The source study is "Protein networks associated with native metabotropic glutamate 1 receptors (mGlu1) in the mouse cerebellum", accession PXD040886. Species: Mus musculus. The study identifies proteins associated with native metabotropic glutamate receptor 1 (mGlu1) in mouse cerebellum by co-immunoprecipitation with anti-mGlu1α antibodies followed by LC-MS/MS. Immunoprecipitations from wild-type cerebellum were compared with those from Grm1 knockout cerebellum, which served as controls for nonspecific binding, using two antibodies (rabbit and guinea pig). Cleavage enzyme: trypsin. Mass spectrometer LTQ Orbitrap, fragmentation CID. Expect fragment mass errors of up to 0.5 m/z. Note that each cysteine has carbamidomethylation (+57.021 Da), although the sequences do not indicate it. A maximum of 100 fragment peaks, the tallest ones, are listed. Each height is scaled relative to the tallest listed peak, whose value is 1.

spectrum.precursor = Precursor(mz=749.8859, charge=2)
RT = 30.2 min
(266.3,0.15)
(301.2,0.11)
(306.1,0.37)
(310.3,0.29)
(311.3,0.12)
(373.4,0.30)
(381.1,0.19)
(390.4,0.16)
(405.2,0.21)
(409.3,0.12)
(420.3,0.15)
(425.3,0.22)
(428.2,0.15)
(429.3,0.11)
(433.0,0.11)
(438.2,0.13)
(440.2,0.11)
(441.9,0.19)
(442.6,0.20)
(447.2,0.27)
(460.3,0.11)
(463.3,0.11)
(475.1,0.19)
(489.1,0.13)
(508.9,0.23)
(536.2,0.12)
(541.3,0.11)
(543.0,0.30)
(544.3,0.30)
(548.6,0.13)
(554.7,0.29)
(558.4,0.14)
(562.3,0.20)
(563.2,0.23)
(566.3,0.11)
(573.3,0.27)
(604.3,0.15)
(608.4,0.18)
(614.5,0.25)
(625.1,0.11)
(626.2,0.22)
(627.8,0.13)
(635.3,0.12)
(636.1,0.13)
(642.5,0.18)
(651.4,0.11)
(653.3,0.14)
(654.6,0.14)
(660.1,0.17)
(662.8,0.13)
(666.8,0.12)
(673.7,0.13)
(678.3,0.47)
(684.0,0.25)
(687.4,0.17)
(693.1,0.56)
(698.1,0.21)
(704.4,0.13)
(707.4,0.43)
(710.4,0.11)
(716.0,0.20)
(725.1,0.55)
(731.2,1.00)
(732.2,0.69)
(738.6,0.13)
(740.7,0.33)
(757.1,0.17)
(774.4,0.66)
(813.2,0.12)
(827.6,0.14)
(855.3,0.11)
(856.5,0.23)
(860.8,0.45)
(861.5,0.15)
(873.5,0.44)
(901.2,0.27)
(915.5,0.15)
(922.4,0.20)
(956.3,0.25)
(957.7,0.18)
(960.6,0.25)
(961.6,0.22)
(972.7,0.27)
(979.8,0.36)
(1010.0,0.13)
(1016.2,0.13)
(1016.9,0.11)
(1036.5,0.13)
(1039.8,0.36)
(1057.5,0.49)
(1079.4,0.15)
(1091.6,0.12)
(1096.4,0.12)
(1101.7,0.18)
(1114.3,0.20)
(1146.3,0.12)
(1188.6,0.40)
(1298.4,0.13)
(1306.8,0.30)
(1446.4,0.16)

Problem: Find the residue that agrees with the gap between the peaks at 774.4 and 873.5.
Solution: gap=99.1; residue=valine (V); residue mass=99.1

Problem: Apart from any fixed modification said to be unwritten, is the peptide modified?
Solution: Nope.

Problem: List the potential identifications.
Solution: NPVSEVVCATGPLR
How sure: confident

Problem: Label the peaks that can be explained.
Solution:
* 774.4 = y(7)
* 693.1 = y(13)++
* 1057.5 = b(10)
* 873.5 = y(8)
* 707.4 = b(7)-H2O
* 1188.6 = y(11)
* 740.7 = precursor-H2O++
* 614.5 = y(6)
* 856.5 = y(8)-NH3
* 425.3 = y(4)-NH3
* 626.2 = b(6)
* 381.1 = b(4)-NH3
* 1101.7 = y(10)
* 608.4 = b(6)-H2O